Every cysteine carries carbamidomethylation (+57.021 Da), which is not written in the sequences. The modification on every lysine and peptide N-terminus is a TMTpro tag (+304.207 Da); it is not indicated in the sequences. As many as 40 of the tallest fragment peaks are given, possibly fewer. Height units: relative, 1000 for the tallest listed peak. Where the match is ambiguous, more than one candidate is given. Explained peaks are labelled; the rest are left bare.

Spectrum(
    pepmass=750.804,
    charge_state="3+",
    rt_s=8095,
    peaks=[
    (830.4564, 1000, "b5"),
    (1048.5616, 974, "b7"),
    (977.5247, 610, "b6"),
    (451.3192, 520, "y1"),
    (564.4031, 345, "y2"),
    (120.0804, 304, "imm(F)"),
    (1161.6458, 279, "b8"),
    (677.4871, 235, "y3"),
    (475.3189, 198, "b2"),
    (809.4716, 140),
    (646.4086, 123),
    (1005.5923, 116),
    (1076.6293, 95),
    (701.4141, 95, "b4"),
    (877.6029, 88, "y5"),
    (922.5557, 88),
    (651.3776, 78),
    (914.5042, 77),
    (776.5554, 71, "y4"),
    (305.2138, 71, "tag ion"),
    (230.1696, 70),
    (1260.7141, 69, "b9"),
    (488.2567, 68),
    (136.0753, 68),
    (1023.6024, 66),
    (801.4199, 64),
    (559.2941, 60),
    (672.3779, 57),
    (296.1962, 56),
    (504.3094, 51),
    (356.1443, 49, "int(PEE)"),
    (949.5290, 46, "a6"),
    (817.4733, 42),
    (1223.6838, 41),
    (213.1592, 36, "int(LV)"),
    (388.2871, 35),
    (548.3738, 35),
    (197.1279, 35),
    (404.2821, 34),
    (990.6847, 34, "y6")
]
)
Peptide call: GLPEEFALVLTVLLK 99%
Modified residues: only the fixed ones
Elemental formula: C95[13C]14H182N18[15N]4O27
Calculated monoisotopic mass: 2249.3896 Da
Share of listed intensity explained: 77%
Bond coverage: 12 of 14
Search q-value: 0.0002
Protein: Collagen alpha-1(XVI) chain (Col16a1, Q8BLX7)
Protein's organism: Mus musculus
Precursor neutral mass: 2249.390 Da
Order taken from the database: G1-L2, P3-E4

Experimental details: Organism: Mus musculus. The sample: material: chondrocytes; extract: total protein (unenriched); fraction: 03. Protease for the digest: trypsin. Measured on Orbitrap Fusion Lumos.